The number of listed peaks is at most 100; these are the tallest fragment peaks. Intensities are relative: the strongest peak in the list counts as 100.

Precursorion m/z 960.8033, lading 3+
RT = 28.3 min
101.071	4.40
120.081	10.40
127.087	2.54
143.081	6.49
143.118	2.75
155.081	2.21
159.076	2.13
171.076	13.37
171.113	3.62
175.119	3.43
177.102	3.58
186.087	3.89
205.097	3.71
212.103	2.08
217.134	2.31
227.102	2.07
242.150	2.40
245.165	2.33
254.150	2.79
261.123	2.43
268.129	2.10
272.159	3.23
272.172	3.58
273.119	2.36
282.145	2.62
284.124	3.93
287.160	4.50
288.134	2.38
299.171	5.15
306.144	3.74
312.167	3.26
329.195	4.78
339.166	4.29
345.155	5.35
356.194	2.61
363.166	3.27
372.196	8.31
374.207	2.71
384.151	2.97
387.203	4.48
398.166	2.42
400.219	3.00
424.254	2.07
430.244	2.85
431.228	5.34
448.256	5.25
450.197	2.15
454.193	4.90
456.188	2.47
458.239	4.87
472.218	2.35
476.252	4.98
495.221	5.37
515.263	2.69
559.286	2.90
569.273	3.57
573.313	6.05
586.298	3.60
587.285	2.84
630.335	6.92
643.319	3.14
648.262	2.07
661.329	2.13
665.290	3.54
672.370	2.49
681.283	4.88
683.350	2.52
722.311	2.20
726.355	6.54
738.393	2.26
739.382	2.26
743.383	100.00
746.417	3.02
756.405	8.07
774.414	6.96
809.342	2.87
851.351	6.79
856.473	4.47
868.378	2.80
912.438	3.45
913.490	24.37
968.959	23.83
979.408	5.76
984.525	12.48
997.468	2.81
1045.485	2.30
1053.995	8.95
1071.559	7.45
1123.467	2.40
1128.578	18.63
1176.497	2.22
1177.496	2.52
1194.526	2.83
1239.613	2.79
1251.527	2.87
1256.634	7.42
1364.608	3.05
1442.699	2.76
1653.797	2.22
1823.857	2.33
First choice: GFTGLQGLP(ox)GP(ox)P(ox)GPNGEQGSAGIP(ox)GPFGPR - 75%
Precursor neutral mass: 2879.388 Da
Assigned peaks:
175.119,y1
272.172,y2
329.195,y3
573.313,y5
287.160,y5^2
630.335,y6
743.383,y7
372.196,y7^2
856.473,y8
913.490,y9
984.525,y10
1071.559,y11
1128.578,y12
1256.634,y13
1442.699,y15
1653.797,y17
1823.857,y19
912.438,y19^2
968.959,y20^2
997.468,y21^2
1053.995,y22^2
205.097,b2
306.144,b3
363.166,b4
476.252,b5
661.329,b7
774.414,b8
312.167,y3-NH3
726.355,y7-NH3
1239.613,y13-NH3
1045.485,y22-NH3^2
288.134,b3-H2O
345.155,b4-H2O
458.239,b5-H2O
586.298,b6-H2O
587.285,b6-NH3
643.319,b7-H2O
756.405,b8-H2O
177.102,a2
448.256,a5
746.417,a8
127.087,GP-CO internal
143.081,P(ox)G-CO internal
143.118,GL-CO internal
155.081,GP internal
159.076,TG internal
171.076,P(ox)G internal
171.113,GL internal
186.087,QG internal
212.103,PN internal
227.102,P(ox)P(ox) internal
242.150,LQ internal
254.150,TGL-H2O internal
268.129,P(ox)GP internal
272.159,TGL internal
273.119,QGS internal
284.124,P(ox)GP(ox) internal
299.171,GLQ internal
356.194,GLQG internal
398.166,PNGE internal
400.219,TGLQ internal
454.193,P(ox)GP(ox)P(ox)G internal
472.218,P(ox)GPFG internal
495.221,P(ox)P(ox)GPN internal
569.273,P(ox)GPFGP internal
101.071,imm Q
120.081,imm F

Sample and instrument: The sample material stems from Homo sapiens. Experimental condition: material: Dupuytren's cord explant tissue; clinical group: Dupuytren's disease. Proteolysis was carried out with trypsin. The instrument used was Q Exactive.